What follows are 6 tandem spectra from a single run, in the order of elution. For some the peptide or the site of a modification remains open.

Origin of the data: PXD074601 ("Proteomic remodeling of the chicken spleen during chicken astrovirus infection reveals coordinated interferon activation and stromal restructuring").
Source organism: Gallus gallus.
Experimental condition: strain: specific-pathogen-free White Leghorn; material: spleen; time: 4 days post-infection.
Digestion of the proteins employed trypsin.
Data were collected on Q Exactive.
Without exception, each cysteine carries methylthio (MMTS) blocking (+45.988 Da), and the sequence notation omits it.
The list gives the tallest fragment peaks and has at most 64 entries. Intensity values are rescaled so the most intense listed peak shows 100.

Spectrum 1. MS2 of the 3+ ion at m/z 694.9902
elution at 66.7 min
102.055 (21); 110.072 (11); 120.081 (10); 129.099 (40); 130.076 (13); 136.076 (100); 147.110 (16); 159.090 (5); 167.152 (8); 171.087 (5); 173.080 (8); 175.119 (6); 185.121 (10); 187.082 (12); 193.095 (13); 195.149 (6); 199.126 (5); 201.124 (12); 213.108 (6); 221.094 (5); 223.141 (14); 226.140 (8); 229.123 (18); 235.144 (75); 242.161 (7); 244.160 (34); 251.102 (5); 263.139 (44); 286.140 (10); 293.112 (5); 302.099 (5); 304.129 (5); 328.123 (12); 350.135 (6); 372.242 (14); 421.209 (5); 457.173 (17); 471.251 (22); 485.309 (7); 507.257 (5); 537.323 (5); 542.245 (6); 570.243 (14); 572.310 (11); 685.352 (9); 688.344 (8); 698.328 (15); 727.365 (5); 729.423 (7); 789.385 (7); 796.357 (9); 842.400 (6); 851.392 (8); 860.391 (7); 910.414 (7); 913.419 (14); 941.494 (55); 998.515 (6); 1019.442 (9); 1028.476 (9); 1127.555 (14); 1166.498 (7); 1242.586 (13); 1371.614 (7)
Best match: VYVEGYEDGEPDDELKPK with an M+1 precursor
Certainty: high
Competing matches: n/a
Calculated monoisotopic mass: 2080.9477 Da
Share of listed intensity explained: 51%
Stretches of unproven order: V1-Y2, V3-E4, G5-Y6, G9-E10, P11-D12, D13-P17
Labelled peaks:
136.08 Y immonium
235.14 a2
941.49 y8
263.14 b2
471.25 y8(2+)
102.06 E immonium
147.11 y1
1127.56 y10
570.24 internal PDDEL
193.10 internal GY-CO
1242.59 y11
286.14 internal VEG
796.36 y14(2+)
910.41 y16(2+)
729.42 y6
1371.61 y12
350.14 internal EGY
293.11 internal YE
221.09 internal GY
302.10 internal EDG

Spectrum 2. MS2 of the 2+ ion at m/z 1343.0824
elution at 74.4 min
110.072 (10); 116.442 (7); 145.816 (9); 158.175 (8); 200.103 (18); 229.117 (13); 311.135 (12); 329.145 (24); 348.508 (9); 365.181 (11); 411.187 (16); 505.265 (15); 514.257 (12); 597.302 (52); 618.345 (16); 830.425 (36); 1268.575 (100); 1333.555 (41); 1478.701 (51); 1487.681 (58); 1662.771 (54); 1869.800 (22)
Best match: QAEVEEEGCPSPLPSAGTEEPSHEK with an M+2 precursor
Certainty: high
Competing matches: n/a
Calculated monoisotopic mass: 2682.1425 Da
Share of listed intensity explained: 66%
Taxon: Gallus gallus
Stretches of unproven order: Q1-A2, V4-C9, P10-S11, P12-L13, P14-E20, P21-K25
Labelled peaks:
1268.58 y12
1662.77 y16
597.30 y5
1478.70 y14
1333.56 precursor-NH3(2+)
329.15 b3
200.10 b2
411.19 b4-NH3
229.12 internal EV
311.14 b3-H2O
110.07 H immonium

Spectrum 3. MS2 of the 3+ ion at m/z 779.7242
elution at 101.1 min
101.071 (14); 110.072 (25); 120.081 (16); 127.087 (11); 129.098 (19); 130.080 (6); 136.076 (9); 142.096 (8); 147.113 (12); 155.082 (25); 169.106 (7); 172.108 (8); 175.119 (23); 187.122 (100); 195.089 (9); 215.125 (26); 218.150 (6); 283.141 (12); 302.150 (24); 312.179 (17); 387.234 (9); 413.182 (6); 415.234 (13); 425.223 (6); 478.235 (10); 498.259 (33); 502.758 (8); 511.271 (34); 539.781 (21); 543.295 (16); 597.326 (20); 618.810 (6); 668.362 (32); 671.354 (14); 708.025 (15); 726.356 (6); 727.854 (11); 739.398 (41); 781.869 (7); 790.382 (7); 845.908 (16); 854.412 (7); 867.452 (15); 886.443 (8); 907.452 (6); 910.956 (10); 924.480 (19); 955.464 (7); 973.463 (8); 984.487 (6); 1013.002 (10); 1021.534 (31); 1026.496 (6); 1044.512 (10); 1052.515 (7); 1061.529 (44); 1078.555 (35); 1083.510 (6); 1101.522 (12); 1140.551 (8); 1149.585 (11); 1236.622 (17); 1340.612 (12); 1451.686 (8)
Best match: DVPGFLQQSQSAGPGQAAVWHR with an M+1 precursor
Certainty: very high
Competing matches: n/a
Calculated monoisotopic mass: 2335.1458 Da
Share of listed intensity explained: 69%
Taxon: Gallus gallus
Stretches of unproven order: D1-V2, S9-Q10
Labelled peaks:
1061.53 y20(2+)
739.40 y6
1078.56 y10
511.27 y9(2+)
498.26 y3
668.36 y5
1021.53 y9
110.07 H immonium
155.08 internal PG
302.15 internal PGF
175.12 y1
539.78 y10(2+)
597.33 y4
924.48 y8
312.18 y2
1236.62 y12
120.08 F immonium
845.91 y16-NH3(2+)
543.30 internal PGFLQ
708.03 y20(3+)
867.45 y7
101.07 Q immonium
671.35 internal PGFLQQ
415.23 internal PGFL
283.14 internal PGQ
1149.59 y11
127.09 internal PG-CO
1013.00 y19(2+)
910.96 y17(2+)
502.76 y9-NH3(2+)
1451.69 y14
781.87 y15-NH3(2+)
955.46 b9-NH3
854.41 y16(2+)
790.38 y15(2+)
1052.52 y20-H2O(2+)
907.45 y8-NH3
984.49 y18(2+)
726.36 y14(2+)
618.81 y12(2+)
1083.51 b10-NH3

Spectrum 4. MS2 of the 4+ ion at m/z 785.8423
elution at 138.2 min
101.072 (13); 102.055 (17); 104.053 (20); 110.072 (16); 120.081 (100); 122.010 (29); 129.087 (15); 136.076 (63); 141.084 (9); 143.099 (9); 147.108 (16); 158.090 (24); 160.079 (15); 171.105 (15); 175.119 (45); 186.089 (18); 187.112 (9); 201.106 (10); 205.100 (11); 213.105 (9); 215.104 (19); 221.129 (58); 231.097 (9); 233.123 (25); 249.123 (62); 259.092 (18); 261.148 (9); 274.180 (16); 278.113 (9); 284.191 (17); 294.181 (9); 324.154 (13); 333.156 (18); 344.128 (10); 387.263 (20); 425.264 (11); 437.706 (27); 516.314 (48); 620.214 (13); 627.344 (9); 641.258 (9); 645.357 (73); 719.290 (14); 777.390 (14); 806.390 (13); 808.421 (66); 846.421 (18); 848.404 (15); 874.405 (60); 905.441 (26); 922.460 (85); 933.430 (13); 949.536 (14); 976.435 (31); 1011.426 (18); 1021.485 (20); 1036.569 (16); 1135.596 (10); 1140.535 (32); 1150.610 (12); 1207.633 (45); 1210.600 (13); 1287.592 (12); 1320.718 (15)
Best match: MTEEEVEQLVAGHEDSN[Deamidated]GCINYEELVR
Certainty: moderate
Competing matches: MTEEEVEQ[Deamidated]LVAGHEDSNGCINYEELVR - very low; MTEEEVEQLVAGHEDSNGCINYEELVR with an M+1 precursor - very low
Deamidation and a 13C precursor both add about 1 Da.
Taxon: Gallus gallus
Labelled peaks, assuming the first:
922.46 y7
645.36 y5
808.42 y6
136.08 Y immonium
516.31 y4
175.12 y1
905.44 y7-NH3
158.09 y1-NH3
104.05 M immonium
102.06 E immonium
110.07 H immonium
719.29 b6
101.07 Q immonium
205.10 a2
344.13 b3-H2O
627.34 y5-H2O

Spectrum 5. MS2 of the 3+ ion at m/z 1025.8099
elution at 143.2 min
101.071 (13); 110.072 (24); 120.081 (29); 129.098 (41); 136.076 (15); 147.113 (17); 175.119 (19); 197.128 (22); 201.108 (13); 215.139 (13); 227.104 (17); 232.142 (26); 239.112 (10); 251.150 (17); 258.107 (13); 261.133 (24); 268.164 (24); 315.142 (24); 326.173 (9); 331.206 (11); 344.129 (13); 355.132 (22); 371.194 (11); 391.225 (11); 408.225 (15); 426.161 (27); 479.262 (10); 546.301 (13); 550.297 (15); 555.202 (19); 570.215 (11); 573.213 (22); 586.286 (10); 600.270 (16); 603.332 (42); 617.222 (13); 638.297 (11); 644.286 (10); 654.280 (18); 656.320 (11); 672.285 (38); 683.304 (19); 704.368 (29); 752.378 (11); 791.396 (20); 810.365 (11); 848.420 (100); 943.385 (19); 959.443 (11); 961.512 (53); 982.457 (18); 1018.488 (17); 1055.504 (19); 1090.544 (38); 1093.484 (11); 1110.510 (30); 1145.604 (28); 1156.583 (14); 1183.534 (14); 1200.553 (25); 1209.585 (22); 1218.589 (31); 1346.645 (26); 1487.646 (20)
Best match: EEGGAEVPMDPEIMEIQQELGSTGSQVGR with an M+2 precursor
Certainty: very high
Competing matches: n/a
Calculated monoisotopic mass: 3072.4016 Da
Share of listed intensity explained: 52%
Stretches of unproven order: E1-E6, P8-I16, S25-Q26
Labelled peaks:
848.42 y9
961.51 y10
603.33 y6
1090.54 y11
672.29 b7
1218.59 y12
704.37 y7
426.16 b5-H2O
232.14 y2
1346.65 y13
197.13 internal VP
573.21 b6
791.40 y8
555.20 b6-H2O
683.30 internal PMDPEI
175.12 y1
654.28 b7-H2O
227.10 internal PE
600.27 internal PEIME
101.07 Q immonium
344.13 internal PMD
546.30 y5
258.11 internal QE
331.21 y3
371.19 internal EIQ
586.29 y6-NH3
644.29 a7
326.17 internal EVP

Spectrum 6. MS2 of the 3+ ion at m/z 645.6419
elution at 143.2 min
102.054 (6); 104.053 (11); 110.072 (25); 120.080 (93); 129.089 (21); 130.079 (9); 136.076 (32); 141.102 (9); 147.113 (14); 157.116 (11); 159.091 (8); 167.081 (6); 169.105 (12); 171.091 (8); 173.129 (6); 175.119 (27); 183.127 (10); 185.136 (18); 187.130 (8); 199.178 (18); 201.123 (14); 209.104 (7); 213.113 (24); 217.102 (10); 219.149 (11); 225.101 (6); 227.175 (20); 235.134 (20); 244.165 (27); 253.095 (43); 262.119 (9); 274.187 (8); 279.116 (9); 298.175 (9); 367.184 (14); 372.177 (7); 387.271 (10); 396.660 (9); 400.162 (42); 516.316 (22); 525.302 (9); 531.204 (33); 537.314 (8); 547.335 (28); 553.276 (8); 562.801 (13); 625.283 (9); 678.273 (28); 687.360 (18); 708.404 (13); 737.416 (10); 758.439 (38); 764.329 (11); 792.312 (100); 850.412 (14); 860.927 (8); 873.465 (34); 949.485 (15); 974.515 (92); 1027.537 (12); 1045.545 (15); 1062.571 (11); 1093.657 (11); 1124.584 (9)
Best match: DHFMFNPATDIEEIVR with an M+1 precursor
Certainty: very high
Competing matches: n/a
Calculated monoisotopic mass: 1932.9040 Da
Share of listed intensity explained: 57%
Taxon: Gallus gallus
Stretches of unproven order: D1-H2, I11-E12
Labelled peaks:
792.31 b6
120.08 F immonium
974.52 y8
253.10 b2
400.16 b3
758.44 y6
873.47 y7
531.20 b4
678.27 b5
175.12 y1
110.07 H immonium
516.32 y4
1045.55 y9
562.80 y10-H2O(2+)
1027.54 y9-H2O
104.05 M immonium
387.27 y3
1124.58 y10-H2O
262.12 internal FN
279.12 internal FM
396.66 b6(2+)
274.19 y2
372.18 internal IEE
225.10 a2
102.05 E immonium